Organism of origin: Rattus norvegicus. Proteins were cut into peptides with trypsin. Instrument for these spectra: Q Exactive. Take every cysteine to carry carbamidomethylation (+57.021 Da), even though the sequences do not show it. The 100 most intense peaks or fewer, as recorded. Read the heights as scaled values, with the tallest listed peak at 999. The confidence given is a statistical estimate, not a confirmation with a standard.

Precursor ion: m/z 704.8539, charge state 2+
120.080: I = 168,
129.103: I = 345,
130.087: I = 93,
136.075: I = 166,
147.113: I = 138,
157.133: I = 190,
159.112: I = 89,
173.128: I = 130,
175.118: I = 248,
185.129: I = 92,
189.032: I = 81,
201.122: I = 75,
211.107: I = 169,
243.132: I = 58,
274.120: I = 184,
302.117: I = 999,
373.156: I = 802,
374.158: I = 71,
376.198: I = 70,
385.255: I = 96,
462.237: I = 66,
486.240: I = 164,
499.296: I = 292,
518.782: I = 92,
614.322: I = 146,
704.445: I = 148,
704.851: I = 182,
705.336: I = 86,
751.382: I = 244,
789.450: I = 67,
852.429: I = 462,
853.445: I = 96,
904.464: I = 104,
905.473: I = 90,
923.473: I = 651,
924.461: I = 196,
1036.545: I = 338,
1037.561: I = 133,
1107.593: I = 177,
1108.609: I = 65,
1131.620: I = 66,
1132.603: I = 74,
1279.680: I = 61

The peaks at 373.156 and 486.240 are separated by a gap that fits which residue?
The spacing of 113.084 matches leucine or isoleucine (L/I), whose residue mass is 113.084.

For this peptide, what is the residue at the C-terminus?
Arginine, symbol R.

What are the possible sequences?
(fo)-CLALATHDNPLR [highly likely]

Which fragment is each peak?
175.12: y1; 385.26: y3; 499.30: y4; 614.32: y5; 751.38: y6; 376.20: y6++; 852.43: y7; 923.47: y8; 462.24: y8++; 1036.55: y9; 518.78: y9++; 1107.59: y10; 189.03: b1; 302.12: b2; 373.16: b3; 486.24: b4; 274.12: a2; 704.85: precursor++; 157.13: internal-LA-CO; 185.13: internal-LA; 374.16: b3 iso1